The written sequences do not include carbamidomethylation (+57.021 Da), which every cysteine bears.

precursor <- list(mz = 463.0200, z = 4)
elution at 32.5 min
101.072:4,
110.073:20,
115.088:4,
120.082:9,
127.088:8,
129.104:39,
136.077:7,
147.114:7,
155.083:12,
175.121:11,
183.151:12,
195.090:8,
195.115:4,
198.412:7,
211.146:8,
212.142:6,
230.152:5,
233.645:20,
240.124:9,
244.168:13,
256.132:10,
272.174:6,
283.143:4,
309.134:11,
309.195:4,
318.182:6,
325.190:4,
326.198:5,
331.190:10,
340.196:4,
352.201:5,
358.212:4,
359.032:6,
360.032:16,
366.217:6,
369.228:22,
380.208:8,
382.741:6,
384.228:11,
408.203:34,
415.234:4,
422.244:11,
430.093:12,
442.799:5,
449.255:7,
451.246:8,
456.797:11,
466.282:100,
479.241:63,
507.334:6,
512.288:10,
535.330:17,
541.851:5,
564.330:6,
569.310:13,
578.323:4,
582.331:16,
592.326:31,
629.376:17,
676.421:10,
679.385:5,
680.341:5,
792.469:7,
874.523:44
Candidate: HGNVALPGTKPTPIPPPR
Match confidence: secure
Modifications: none
Formula: C84H137N25O22
Calculated monoisotopic mass: 1848.0370 Da
Error: +7.5 ppm
Matched intensity: 66%
Bond coverage: 11 of 17
From protein: Ras and Rab interactor 2 (RIN2, Q8WYP3)
Position in protein: 343-360
Precursor neutral mass: 1848.051 Da
Order not shown by the fragments: H1-G2, P7-K10, P11-T12, P13-I14
Peaks accounted for:
m/z 466.282: y4
m/z 479.241: b5
m/z 874.523: y8
m/z 408.203: b4
m/z 592.326: b6
m/z 369.228: y3
m/z 233.645: y4^2
m/z 110.073: imm(H)
m/z 629.376: y12^2
m/z 582.331: internal-PGTKPT
m/z 155.083: internal-PG
m/z 183.151: internal-LP-CO
m/z 175.121: y1
m/z 309.134: b3
m/z 384.228: internal-PGTK
m/z 676.421: y6
m/z 256.132: internal-PGT
m/z 240.124: b5^2
m/z 211.146: internal-LP
m/z 451.246: a5
m/z 127.088: internal-PG-CO
m/z 195.090: b2
m/z 380.208: a4
m/z 449.255: y4-NH3
m/z 212.142: internal-TK-H2O
m/z 272.174: y2
m/z 564.330: a6
m/z 352.201: y3-NH3
m/z 230.152: internal-TK
m/z 195.115: internal-PP
m/z 578.323: b12-H2O^2

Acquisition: Sampled organism(s): Homo sapiens. Sample details: strain: HEK293; material: cells; fraction: 04. Digestion protease: trypsin. The technique used to fragment the peptides was HCD.